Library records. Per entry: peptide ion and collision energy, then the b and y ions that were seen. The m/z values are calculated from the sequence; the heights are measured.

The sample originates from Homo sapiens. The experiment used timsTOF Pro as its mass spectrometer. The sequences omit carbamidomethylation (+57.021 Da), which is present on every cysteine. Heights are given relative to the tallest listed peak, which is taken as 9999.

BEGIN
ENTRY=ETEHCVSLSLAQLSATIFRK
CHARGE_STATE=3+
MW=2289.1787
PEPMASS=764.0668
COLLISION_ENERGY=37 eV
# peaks
x:231.098 i:5244 assignment:b2
x:303.214 i:3786 assignment:y2
x:411.745 i:4951 assignment:y7 2+
x:450.282 i:2815 assignment:y3
x:478.711 i:3108 assignment:b8 2+
x:532.317 i:3979 assignment:y9 2+
x:563.366 i:9999 assignment:y4
x:578.769 i:4951 assignment:b10 2+
x:657.230 i:3591 assignment:b5
x:664.414 i:1068 assignment:y5
x:735.451 i:9320 assignment:y6
x:756.298 i:4563 assignment:b6
x:817.485 i:4951 assignment:y15 2+
x:822.483 i:5825 assignment:y7
x:843.330 i:2232 assignment:b7
x:897.501 i:2622 assignment:y16 2+
x:935.567 i:2136 assignment:y8
x:1043.446 i:2136 assignment:b9
x:1063.626 i:971 assignment:y9
x:1072.544 i:2136 assignment:b19 2+
x:1134.663 i:3884 assignment:y10
x:1156.530 i:2330 assignment:b10
x:1334.779 i:4660 assignment:y12
END

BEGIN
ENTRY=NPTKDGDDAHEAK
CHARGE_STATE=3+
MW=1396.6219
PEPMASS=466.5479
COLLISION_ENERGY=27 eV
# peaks
x:242.629 i:7592 assignment:y4 2+
x:278.148 i:8686 assignment:y5 2+
x:313.151 i:3213 assignment:b3
x:335.661 i:5839 assignment:y6 2+
x:347.193 i:5473 assignment:y3
x:393.175 i:6640 assignment:y7 2+
x:421.686 i:6933 assignment:y8 2+
x:479.199 i:3576 assignment:y9 2+
x:484.251 i:5034 assignment:y4
x:543.247 i:9999 assignment:y10 2+
x:555.289 i:2627 assignment:y5
x:556.273 i:730 assignment:b5
x:593.770 i:7226 assignment:y11 2+
x:613.294 i:1678 assignment:b6
x:642.297 i:7299 assignment:y12 2+
x:670.315 i:2846 assignment:y6
x:785.342 i:730 assignment:y7
x:842.364 i:2043 assignment:y8
x:843.348 i:1678 assignment:b8
x:914.385 i:4160 assignment:b9
x:957.391 i:3869 assignment:y9
x:1085.486 i:3066 assignment:y10
x:1186.533 i:1678 assignment:y11
END

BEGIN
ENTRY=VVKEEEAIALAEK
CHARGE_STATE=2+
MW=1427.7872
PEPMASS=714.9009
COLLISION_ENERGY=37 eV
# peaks
x:327.239 i:4494 assignment:b3
x:347.193 i:9999 assignment:y3
x:456.282 i:6972 assignment:b4
x:460.277 i:4494 assignment:y4
x:531.314 i:3027 assignment:y5
x:585.324 i:2018 assignment:b5
x:714.367 i:1284 assignment:b6
x:715.435 i:6420 assignment:y7
x:785.404 i:5229 assignment:b7
x:844.477 i:6054 assignment:y8
x:898.488 i:3852 assignment:b8
x:969.525 i:1009 assignment:b9
x:973.520 i:6054 assignment:y9
x:1082.609 i:3210 assignment:b10
x:1102.563 i:7983 assignment:y10
x:1230.658 i:3393 assignment:y11
x:1282.689 i:917 assignment:b12
END

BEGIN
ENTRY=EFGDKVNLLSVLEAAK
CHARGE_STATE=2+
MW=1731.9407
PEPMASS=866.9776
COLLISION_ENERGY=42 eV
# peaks
x:277.118 i:4201 assignment:b2
x:289.187 i:5375 assignment:y3
x:334.140 i:3193 assignment:b3
x:418.230 i:9999 assignment:y4
x:449.167 i:4453 assignment:b4
x:531.314 i:4033 assignment:y5
x:577.262 i:4118 assignment:b5
x:630.382 i:2436 assignment:y6
x:676.330 i:4370 assignment:b6
x:717.414 i:3193 assignment:y7
x:790.373 i:924 assignment:b7
x:830.498 i:3530 assignment:y8
x:903.457 i:3696 assignment:b8
x:943.582 i:4033 assignment:y9
x:1057.625 i:3950 assignment:y10
x:1103.573 i:2353 assignment:b10
x:1156.694 i:3361 assignment:y11
x:1202.642 i:4790 assignment:b11
END

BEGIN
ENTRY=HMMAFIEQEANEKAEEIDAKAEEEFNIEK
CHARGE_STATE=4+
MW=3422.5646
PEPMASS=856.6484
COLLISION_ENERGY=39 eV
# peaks
x:269.107 i:2766 assignment:b2
x:276.155 i:8510 assignment:y2
x:309.630 i:6913 assignment:b5 2+
x:400.147 i:2978 assignment:b3
x:471.184 i:8193 assignment:b4
x:503.282 i:2658 assignment:y4
x:559.244 i:5639 assignment:b9 2+
x:618.253 i:6064 assignment:b5
x:618.809 i:2658 assignment:y10 2+
x:650.351 i:2446 assignment:y5
x:654.328 i:7128 assignment:y11 2+
x:711.841 i:4680 assignment:y12 2+
x:716.305 i:2553 assignment:b12 2+
x:731.337 i:2658 assignment:b6
x:768.383 i:5849 assignment:y13 2+
x:779.393 i:4467 assignment:y6
x:860.379 i:4787 assignment:b7
x:897.426 i:2234 assignment:y15 2+
x:908.436 i:3618 assignment:y7
x:944.914 i:6596 assignment:b16 2+
x:988.438 i:2978 assignment:b8
x:996.992 i:7660 assignment:y17 2+
x:1037.479 i:2446 assignment:y8
x:1058.969 i:4787 assignment:b18 2+
x:1061.513 i:4255 assignment:y18 2+
x:1094.488 i:6703 assignment:b19 2+
x:1108.516 i:2766 assignment:y9
x:1117.480 i:1595 assignment:b9
x:1118.534 i:3618 assignment:y19 2+
x:1154.053 i:9999 assignment:y20 2+
x:1158.535 i:2340 assignment:b20 2+
x:1218.574 i:8193 assignment:y21 2+
x:1307.648 i:4892 assignment:y11
x:1347.125 i:4467 assignment:y23 2+
x:1422.675 i:4892 assignment:y12
END

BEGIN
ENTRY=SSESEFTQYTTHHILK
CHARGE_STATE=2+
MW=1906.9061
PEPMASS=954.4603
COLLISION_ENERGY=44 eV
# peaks
x:260.197 i:9857 assignment:y2
x:304.114 i:6054 assignment:b3
x:373.281 i:1549 assignment:y3
x:391.146 i:9999 assignment:b4
x:510.340 i:6479 assignment:y4
x:520.189 i:7182 assignment:b5
x:647.399 i:9154 assignment:y5
x:667.257 i:5068 assignment:b6
x:748.446 i:8593 assignment:y6
x:849.494 i:5493 assignment:y7
x:1012.557 i:5634 assignment:y8
x:1140.616 i:1409 assignment:y9
x:1241.664 i:6479 assignment:y10
END

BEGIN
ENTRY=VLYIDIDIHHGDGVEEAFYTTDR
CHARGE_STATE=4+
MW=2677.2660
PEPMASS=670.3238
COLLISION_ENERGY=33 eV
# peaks
x:213.160 i:4538 assignment:b2
x:328.156 i:2773 assignment:y5 2+
x:376.223 i:1932 assignment:b3
x:391.194 i:4790 assignment:y3
x:492.241 i:5043 assignment:y4
x:604.334 i:4873 assignment:b5
x:655.305 i:7480 assignment:y5
x:724.862 i:9999 assignment:b13 2+
x:730.320 i:2522 assignment:y13 2+
x:774.396 i:3864 assignment:b14 2+
x:802.373 i:4201 assignment:y6
x:838.918 i:8568 assignment:b15 2+
x:873.410 i:840 assignment:y7
x:903.439 i:4873 assignment:b16 2+
x:938.957 i:4873 assignment:b17 2+
x:981.435 i:2436 assignment:y17 2+
x:1002.453 i:840 assignment:y8
x:1012.492 i:2942 assignment:b18 2+
x:1095.490 i:924 assignment:y19 2+
END

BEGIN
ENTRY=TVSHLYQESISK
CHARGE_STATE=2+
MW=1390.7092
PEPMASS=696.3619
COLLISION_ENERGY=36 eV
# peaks
x:288.155 i:7636 assignment:b3
x:347.229 i:7636 assignment:y3
x:425.214 i:3999 assignment:b4
x:434.261 i:9638 assignment:y4
x:538.298 i:9999 assignment:b5
x:563.304 i:4726 assignment:y5
x:701.362 i:5273 assignment:b6
x:829.420 i:7997 assignment:b7
x:854.425 i:2546 assignment:y7
x:958.463 i:4545 assignment:b8
x:967.509 i:8183 assignment:y8
x:1045.495 i:2363 assignment:b9
x:1191.600 i:4362 assignment:y10
x:1245.611 i:1817 assignment:b11
END